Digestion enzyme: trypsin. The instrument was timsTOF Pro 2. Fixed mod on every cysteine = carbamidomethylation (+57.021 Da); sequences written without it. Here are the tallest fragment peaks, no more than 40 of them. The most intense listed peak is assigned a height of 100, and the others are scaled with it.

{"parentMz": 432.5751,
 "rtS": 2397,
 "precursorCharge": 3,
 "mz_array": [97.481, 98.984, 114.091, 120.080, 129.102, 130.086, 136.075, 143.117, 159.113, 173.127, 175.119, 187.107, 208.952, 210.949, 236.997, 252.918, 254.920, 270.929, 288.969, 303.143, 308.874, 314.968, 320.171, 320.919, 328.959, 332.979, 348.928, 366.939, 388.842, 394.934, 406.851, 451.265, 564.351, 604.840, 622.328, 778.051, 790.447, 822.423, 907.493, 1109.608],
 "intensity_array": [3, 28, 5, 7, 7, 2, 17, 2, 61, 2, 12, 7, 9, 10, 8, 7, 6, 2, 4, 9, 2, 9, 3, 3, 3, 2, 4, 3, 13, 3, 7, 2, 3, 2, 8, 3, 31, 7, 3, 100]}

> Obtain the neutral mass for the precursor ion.
1294.703 Da, the result of (m/z minus 1.00728) times 3.

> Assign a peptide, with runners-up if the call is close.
{"SVYRPEIYLR": 0.98}

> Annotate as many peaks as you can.
Imm-Y (136.075), a2 (159.113), y1 (175.119), b2 (187.107), int YR (320.171), y3 (451.265), y4 (564.351), y9^2 (604.840), y6 (790.447), y8 (1109.608)